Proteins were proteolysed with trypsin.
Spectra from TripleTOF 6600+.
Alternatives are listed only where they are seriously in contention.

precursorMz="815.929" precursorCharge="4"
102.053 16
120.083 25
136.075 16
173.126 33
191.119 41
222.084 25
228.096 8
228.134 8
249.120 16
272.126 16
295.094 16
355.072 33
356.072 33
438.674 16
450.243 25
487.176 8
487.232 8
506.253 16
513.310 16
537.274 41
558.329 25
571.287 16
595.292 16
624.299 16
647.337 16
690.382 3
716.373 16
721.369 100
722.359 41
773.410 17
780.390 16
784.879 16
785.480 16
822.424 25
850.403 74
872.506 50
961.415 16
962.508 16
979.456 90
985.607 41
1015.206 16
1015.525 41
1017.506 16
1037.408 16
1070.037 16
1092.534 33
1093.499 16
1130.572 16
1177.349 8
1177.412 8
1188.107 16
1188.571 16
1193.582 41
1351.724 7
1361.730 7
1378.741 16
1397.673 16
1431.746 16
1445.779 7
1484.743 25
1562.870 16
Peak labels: 450.243 y4, 537.274 y5 +S, 624.299 y6 +S, 721.369 y7 +P, 850.403 y8 +E, 979.456 y9 +E, 1092.534 y10 +L, 1193.582 y11 +T, 1397.673 y13 +GF, 872.506 b8, 985.607 b9 +L, 1378.741 b12 +YET, 1562.870 b14 +AL, 784.879 y15-NH3++, 1361.730 b12-NH3, 1431.746 b13-H2O, 773.410 b14-NH3++, 173.126 a2, 272.126 int. PSS, 120.083 imm. F, 136.075 imm. Y
Plausible peptides:
1. TVKDLTTLLYETALLTSGFTLEEPSSFAGR: fairly confident
PTMs: none | Chemical formula: C147H234N34O49 | Monoisotopic mass: 3259.6864 Da | Share of listed intensity explained: 50% | Cleavages seen: 13 of 29 | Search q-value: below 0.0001